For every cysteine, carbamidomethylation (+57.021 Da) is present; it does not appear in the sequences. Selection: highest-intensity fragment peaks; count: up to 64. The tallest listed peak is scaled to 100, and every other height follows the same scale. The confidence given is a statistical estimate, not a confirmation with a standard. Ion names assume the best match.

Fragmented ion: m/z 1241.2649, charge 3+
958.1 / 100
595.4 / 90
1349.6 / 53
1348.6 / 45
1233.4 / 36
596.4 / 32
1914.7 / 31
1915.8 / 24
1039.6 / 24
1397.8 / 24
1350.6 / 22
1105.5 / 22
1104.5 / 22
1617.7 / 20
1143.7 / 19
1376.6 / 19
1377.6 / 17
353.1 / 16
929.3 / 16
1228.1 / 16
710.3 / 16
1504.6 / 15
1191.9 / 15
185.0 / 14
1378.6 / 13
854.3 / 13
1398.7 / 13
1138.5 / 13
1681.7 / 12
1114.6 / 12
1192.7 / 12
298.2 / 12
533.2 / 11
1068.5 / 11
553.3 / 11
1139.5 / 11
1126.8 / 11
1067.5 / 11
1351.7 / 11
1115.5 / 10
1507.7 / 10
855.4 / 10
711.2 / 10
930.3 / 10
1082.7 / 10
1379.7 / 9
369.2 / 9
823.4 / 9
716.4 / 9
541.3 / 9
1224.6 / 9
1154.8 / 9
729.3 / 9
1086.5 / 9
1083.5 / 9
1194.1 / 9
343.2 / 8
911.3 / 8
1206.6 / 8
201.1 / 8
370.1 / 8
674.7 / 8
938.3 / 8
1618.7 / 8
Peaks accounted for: none
Proposed peptides: not identified

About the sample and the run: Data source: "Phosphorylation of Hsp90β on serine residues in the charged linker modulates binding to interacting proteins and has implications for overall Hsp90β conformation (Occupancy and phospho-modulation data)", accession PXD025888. Biological source: Homo sapiens. Mass spectrometer used: Orbitrap Fusion. The fragment scans are low resolution (about ±0.5 m/z).